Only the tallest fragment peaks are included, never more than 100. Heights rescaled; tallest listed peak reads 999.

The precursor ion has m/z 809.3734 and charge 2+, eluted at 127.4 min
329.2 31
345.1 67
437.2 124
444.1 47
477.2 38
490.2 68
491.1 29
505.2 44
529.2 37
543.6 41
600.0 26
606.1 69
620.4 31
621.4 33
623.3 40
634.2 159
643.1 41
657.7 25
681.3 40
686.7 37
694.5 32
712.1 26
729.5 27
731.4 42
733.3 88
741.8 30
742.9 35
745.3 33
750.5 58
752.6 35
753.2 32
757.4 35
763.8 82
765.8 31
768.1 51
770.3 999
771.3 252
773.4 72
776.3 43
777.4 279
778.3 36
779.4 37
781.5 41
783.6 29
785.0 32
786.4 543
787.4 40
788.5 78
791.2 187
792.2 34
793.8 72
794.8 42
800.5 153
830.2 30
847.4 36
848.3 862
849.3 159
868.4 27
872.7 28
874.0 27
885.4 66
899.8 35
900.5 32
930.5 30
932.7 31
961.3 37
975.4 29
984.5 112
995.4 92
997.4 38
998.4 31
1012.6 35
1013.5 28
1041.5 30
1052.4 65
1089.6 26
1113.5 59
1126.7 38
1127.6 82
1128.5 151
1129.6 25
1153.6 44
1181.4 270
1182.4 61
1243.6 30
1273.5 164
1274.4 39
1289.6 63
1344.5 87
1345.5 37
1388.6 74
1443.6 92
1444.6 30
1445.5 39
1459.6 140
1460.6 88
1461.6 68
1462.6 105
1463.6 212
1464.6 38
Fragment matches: y3 +YVR 437.2, y5 +GE 623.3, y6 +F 770.3, y7 +D 885.4, y8 +V 984.5, y9 +E 1113.5, y10 +C(+57.02) 1273.5, b1 +(+229.16)-D 345.1, b2 +C(+57.02) 505.2, b3 +E 634.2, b4 +V 733.3, b5 +D 848.3, b6 +F 995.4, b7 +G 1052.4, b8 +E 1181.4, b9 +Y 1344.5, b10 +V 1443.6, y7-NH3 868.4, b5-H2O 830.2, a2 477.2, p-H2O^2 800.5, y6 M+1 771.3, b5 M+1 849.3, b8 M+1 1182.4, y10 M+1 1274.4, b9 M+1 1345.5, b10 M+1 1444.6
Putative peptide: (+229.16)-DC(+57.02)EVDFGEYVR
Posterior probability: 99%
Elemental formula: C67[13C]4H105N16[15N]O24S; Precursor error: -1.3 ppm; Explained intensity: 49%

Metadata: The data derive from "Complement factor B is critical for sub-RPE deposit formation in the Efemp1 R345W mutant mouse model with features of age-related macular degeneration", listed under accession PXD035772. Organism of origin: Mus musculus. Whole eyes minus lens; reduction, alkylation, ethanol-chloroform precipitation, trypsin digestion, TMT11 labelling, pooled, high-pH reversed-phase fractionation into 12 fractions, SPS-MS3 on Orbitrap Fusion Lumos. Proteolytic enzyme: trypsin. Acquisition details: instrument Orbitrap Fusion Lumos, fragmentation CID. Fragment masses are of low resolution, good to about 0.5 m/z.